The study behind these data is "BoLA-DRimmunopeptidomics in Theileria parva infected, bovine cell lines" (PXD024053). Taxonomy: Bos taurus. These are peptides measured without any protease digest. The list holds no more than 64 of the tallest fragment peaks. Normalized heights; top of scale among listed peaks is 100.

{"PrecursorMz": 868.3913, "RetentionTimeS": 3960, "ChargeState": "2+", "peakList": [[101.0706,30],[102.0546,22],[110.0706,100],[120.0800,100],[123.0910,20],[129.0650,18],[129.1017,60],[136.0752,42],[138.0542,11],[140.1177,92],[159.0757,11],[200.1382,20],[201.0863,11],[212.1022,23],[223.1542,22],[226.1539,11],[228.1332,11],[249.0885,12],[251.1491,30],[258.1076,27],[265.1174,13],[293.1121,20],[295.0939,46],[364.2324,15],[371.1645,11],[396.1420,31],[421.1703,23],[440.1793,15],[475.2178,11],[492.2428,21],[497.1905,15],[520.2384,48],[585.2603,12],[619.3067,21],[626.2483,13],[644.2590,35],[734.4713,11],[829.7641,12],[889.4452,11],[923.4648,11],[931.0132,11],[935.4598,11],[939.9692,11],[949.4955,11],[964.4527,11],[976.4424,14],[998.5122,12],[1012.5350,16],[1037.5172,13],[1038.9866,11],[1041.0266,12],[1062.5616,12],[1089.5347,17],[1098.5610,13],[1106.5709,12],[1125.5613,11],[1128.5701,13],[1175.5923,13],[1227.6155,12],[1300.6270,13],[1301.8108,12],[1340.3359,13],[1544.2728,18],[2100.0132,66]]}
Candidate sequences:
  GAEYVVESTGVFTTM[+15.9949]E (secure)
Modifications: oxidation on M15
Chemical formula: C75H114N16O29S
Precursor mass error: +1.3 ppm
Precursor neutral mass: 1734.768 Da
Residues whose order the peaks leave open: G1-A2, E7-V11, M15-E16
Ions assigned:
- a2, 101.0706
- imm. E, 102.0546
- imm. F, 120.0800
- b2, 129.0650
- imm. Y, 136.0752
- b3, 258.1076
- y2, 295.0939
- y3, 396.1420
- b4, 421.1703
- a5, 492.2428
- y4, 497.1905
- b5, 520.2384
- b6, 619.3067
- y5-H2O, 626.2483
- y5, 644.2590